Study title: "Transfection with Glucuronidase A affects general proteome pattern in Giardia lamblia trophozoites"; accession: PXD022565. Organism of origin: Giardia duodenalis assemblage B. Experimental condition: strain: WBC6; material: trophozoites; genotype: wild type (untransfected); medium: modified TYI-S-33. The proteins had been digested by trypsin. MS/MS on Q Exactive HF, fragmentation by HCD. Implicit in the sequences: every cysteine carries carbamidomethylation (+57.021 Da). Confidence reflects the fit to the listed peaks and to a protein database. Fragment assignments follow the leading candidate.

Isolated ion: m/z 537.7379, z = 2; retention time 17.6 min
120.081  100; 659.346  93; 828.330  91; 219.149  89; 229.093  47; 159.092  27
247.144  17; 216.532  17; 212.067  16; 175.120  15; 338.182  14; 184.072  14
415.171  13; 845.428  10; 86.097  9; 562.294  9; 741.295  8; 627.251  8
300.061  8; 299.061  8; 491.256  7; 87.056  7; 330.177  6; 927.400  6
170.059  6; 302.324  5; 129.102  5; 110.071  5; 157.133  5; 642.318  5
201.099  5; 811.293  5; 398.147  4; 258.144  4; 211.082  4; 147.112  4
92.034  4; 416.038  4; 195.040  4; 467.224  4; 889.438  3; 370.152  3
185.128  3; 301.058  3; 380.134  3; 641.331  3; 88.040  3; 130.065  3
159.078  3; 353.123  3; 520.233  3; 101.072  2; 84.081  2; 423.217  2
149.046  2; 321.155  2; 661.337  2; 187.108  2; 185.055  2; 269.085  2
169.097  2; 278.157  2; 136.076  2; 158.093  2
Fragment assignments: 87.056 imm. N; 120.081 imm. F; 136.076 imm. Y; 158.093 y1-17; 169.097 int. VS-18; 175.120 y1; 187.108 int. VS; 219.149 a2; 247.144 b2; 321.155 y2-17; 338.182 y2; 467.224 y3; 627.251 y4; 741.295 y5; 828.330 y6; 927.400 y7
Leading candidate: FVSNCEYR
Estimated probability: 0.99
Modifications: only the fixed ones
Calculated mass: 1073.4600 Da
Share of listed intensity explained: 48%
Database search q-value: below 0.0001
Protein match: PPi-type phosphoenolpyruvate carboxykinase lobe 2 domain-containing protein (QR46_1207, A0A132NXJ2)
Location: 851-858
Neutral mass: 1073.461 Da
Residues whose order the peaks leave open: none
Probably mixed in: NNWPASTQR (2+, m/z 537.26): 229.093 b2; 415.171 b3; 491.256 y4; 562.294 y5; 659.346 y6; 845.428 y7